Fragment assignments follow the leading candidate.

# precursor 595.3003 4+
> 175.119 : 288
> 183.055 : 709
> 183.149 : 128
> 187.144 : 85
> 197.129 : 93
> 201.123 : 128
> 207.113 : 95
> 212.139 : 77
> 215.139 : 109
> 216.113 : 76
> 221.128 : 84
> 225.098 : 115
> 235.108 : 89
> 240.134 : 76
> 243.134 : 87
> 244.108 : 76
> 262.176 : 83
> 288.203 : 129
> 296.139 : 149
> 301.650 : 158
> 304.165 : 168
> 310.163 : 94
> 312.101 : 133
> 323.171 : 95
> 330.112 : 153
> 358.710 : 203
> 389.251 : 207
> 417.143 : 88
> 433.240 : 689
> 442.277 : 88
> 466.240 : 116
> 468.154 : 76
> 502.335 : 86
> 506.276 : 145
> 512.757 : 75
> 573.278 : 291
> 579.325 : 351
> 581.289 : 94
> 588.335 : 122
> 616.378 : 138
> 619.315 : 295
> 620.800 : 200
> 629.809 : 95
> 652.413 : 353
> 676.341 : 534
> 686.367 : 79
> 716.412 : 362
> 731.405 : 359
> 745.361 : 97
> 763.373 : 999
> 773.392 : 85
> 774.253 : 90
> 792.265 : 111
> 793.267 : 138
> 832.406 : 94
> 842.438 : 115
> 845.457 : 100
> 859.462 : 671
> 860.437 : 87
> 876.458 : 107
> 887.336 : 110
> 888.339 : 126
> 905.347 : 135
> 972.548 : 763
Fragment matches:
175.119  y1+
225.098  b2+
288.203  y2+
358.710  y6++
442.277  y4-CH4SO+
466.240  b4+
506.276  y4+
512.757  b9++
579.325  b5+
620.800  b11-H2O++
629.809  b11++
652.413  y6-CH4SO+
716.412  y6+
845.457  y7+
Interpretation: HSQLLKDSDFSFQEPIM[Oxidation]ALR (confidence 99%)
Mods: oxidation on M17; Monoisotopic mass: 2377.1736 Da; Backbone bonds with an ion: 10 of 19; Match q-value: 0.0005; Stretches of unproven order: H1-S2, Q3-L4, K6-D9, F10-S11, F12-Q13, P15-I16, M17-A18

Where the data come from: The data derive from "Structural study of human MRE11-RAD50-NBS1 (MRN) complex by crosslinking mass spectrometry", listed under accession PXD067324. The analysed material came from Homo sapiens. The peptides come from proteins digested with trypsin. The spectra were recorded on Orbitrap Exploris 480. Processing: isotope clusters collapsed and converted to charge 1; other peaks left as measured.